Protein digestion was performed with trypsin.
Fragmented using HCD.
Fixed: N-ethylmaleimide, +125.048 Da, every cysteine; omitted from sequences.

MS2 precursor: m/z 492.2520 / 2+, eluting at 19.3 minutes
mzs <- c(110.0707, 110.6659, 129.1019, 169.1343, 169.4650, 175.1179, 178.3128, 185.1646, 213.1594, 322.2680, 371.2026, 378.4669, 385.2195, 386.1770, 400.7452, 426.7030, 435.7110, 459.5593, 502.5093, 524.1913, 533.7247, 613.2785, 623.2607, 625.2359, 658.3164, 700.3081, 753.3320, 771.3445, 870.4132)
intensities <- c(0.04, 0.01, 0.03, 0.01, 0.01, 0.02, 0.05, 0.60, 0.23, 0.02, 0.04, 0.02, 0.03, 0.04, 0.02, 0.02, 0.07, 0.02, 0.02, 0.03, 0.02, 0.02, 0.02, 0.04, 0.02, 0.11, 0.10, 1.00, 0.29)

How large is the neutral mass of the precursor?
Neutral mass: 982.489 Da; formula: (m/z − 1.00728) × 2.

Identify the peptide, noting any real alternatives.
* IVASCHTK, probability 98%

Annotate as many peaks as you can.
{"771.3445": "y6", "185.1646": "a2", "870.4132": "y7", "213.1594": "b2", "700.3081": "y5", "753.3320": "y6-18", "435.7110": "y7^2", "386.1770": "y6^2", "110.0707": "imm(H)", "129.1019": "y1-18", "385.2195": "y3", "524.1913": "int(ASCH)", "613.2785": "y4", "426.7030": "y7-18^2"}

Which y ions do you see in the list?
y3, y4, y5, y6 and y7.

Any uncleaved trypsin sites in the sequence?
No, none.

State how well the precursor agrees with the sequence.
Theory gives m/z 492.2526; the error is then -1.2 ppm.